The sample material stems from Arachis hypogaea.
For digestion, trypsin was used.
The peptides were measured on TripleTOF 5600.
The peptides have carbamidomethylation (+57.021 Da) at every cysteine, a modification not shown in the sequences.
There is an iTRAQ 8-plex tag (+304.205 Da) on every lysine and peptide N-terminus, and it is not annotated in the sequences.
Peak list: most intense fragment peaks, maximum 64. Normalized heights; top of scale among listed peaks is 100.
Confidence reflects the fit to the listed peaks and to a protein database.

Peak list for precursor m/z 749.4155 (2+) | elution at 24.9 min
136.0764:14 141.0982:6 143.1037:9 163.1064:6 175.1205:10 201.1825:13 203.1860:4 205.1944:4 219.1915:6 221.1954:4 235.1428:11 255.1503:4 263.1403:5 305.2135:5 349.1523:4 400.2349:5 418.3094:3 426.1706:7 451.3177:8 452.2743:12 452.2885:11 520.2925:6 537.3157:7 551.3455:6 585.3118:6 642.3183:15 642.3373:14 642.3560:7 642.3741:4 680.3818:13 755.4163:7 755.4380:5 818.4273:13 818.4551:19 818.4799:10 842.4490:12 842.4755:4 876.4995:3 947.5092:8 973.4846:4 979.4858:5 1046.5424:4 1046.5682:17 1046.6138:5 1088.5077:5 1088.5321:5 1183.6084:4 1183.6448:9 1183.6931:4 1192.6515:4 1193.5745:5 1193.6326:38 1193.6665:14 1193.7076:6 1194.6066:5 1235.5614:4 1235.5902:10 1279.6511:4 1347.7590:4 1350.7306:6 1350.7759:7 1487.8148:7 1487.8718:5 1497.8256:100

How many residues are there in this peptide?
Residue count: 10.

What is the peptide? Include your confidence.
FVEPVYNAVR
Confidence: 99%

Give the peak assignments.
{"prec": 1497.8256, "y7": 818.4551, "y9": 1046.5682, "imm Y": 136.0764, "b3": 680.3818, "b1": 452.2743, "y1": 175.1205, "y8": 947.5092, "b2": 551.3455, "tag ion": 305.2135, "b5": 876.4995}